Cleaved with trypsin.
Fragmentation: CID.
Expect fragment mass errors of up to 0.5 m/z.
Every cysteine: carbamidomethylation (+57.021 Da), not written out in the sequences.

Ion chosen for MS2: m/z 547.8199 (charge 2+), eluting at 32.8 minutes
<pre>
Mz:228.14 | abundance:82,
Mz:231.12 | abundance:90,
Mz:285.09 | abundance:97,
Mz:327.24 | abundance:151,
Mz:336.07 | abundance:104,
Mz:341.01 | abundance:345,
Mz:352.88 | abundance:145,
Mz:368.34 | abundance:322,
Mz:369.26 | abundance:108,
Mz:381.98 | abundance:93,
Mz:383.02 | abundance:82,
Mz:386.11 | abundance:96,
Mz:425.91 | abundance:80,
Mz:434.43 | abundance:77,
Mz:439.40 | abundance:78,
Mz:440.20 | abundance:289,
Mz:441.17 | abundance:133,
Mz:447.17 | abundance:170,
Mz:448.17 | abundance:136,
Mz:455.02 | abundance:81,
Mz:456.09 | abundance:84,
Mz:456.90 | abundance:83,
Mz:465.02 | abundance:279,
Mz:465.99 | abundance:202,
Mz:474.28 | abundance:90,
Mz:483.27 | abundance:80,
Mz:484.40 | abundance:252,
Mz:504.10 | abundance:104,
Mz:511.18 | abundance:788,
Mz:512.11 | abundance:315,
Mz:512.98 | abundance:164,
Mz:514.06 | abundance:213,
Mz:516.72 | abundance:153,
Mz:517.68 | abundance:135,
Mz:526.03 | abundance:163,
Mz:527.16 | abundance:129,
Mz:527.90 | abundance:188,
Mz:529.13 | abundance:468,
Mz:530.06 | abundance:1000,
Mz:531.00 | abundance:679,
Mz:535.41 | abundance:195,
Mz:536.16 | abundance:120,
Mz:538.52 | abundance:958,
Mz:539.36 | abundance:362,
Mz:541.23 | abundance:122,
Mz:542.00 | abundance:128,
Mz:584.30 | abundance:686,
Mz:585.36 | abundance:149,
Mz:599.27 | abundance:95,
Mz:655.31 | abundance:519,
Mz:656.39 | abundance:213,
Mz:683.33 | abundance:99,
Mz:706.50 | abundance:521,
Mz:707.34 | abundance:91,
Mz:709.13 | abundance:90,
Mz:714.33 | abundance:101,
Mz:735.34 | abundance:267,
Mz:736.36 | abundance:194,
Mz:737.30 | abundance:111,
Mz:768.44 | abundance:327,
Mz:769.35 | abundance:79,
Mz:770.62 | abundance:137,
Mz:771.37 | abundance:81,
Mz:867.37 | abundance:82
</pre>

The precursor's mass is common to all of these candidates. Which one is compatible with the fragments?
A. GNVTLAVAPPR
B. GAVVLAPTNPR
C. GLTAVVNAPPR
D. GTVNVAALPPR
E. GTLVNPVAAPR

Answer: B
Matched b and y ions by option: 4 for A, 11 for B, 5 for C, 2 for D and 1 for E.

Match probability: 98%
Identified fragments: y3 +NPR (386.11), y5 +PT (584.30), y6 +A (655.31), y7 +L (768.44), y8 +V (867.37), y8++ (434.43), b3 +GAV (228.14), b4 +V (327.24), b5 +L (440.20), b6 +A (511.18), p-H2O++ (538.52), b6 isotope (512.11), y5 isotope (585.36), y6 isotope (656.39), y7 isotope (769.35)